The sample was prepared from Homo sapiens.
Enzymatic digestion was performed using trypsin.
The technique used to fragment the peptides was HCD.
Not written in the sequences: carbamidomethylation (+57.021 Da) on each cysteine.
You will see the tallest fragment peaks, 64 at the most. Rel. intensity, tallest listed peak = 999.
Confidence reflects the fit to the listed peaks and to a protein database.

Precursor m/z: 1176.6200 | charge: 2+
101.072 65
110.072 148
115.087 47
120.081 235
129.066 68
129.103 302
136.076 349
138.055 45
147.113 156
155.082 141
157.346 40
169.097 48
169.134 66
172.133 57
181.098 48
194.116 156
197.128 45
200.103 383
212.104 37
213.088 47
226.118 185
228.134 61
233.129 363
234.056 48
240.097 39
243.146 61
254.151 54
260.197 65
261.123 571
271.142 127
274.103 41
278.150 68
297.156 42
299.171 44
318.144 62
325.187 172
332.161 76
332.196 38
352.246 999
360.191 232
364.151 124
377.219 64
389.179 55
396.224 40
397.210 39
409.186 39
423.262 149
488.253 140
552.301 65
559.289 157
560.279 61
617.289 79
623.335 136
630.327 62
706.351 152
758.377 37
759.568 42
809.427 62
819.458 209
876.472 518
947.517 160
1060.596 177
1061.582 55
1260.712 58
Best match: AGAAPYVQAFDSLLAGPVAEYLK via the M+1 peak
Match confidence: fairly high, 90%
Runners-up: none
Elemental formula: C110H167N25O32
Intensity explained: 55%
Bonds covered: 15 of 22
Source protein: Adenylyl cyclase-associated protein 1 (CAP1, Q01518)
Measured neutral mass: 2351.225 Da (M+1 peak)
Fragment matches: {"101.07": "a2", "120.08": "F immonium", "129.07": "b2", "129.10": "y1-H2O", "136.08": "Y immonium", "147.11": "y1", "200.10": "b3", "226.12": "int(AGP)", "243.15": "a4", "254.15": "int(GPV)", "260.20": "y2", "271.14": "b4", "297.16": "int(GAAP)", "299.17": "int(VQA)", "325.19": "int(AGPV)", "332.16": "int(APY)", "360.19": "int(PYV)", "364.15": "int(AEY)", "397.21": "int(PVAE)", "423.26": "y3", "552.30": "y4", "559.29": "int(PYVQA)", "623.34": "y5", "630.33": "b7", "706.35": "int(PYVQAF)", "758.38": "b8", "819.46": "y7", "876.47": "y8", "947.52": "y9", "1060.60": "y10", "1260.71": "y12"}